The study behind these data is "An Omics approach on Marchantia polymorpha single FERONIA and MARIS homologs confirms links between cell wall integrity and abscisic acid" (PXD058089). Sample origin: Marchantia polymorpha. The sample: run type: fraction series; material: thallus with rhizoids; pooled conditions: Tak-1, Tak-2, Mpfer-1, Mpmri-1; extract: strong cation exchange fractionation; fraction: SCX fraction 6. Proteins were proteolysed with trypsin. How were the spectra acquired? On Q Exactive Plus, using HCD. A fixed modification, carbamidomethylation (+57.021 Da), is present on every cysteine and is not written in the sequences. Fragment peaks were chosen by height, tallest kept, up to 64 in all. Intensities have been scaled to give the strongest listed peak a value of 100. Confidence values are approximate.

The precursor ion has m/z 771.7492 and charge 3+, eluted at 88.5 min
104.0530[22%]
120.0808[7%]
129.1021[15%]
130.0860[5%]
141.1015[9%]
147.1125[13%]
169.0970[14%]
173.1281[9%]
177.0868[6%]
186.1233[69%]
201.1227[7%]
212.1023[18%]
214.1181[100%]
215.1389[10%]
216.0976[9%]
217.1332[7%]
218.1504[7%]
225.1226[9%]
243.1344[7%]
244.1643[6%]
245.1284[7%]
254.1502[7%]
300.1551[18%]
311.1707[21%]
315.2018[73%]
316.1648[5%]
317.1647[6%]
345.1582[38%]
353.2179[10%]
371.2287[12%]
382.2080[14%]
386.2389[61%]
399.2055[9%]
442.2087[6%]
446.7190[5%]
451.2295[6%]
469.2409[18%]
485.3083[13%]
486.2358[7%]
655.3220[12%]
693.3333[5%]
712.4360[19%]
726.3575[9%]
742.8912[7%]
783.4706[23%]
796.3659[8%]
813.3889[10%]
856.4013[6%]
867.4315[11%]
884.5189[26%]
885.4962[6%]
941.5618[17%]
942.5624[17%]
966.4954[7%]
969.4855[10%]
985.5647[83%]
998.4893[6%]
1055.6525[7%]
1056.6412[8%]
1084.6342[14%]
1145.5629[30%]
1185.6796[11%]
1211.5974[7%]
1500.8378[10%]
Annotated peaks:
ion	m/z
b(2)+	214.1181
y(10)+	985.5647
y(3)+	315.2018
a(2)+	186.1233
y(4)+	386.2389
b(3)+	345.1582
y(9)+	884.5189
y(8)+	783.4706
imm. M	104.0530
internal PNV	311.1707
y(7)+	712.4360
internal PNVAS	469.2409
internal PN	212.1023
y(1)-H2O+	129.1021
internal PNVA	382.2080
y(11)+	1084.6342
internal AP	169.0970
y(5)+	485.3083
y(1)+	147.1125
b(6)+	655.3220
y(12)+	1185.6796
b(8)+	813.3889
y(15)+	1500.8378
b(7)+	726.3575
internal AP-CO	141.1015
b(8)-NH3+	796.3659
y(2)+	218.1504
imm. F	120.0808
y(2)-NH3+	201.1227
internal PF-CO	217.1332
internal PF	245.1284
b(4)+	442.2087
a(3)+	317.1647
internal PFA	316.1648
y(1)-NH3+	130.0860
Candidate: NVMPNVASPFATVTTANLVAPAK, near certain, 99%
Calculated monoisotopic mass: 2312.2199 Da | Cleavages seen: 17 of 22 | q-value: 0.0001 | Order taken from the database: N1-V2, N5-V6, P9-A11, N17-L18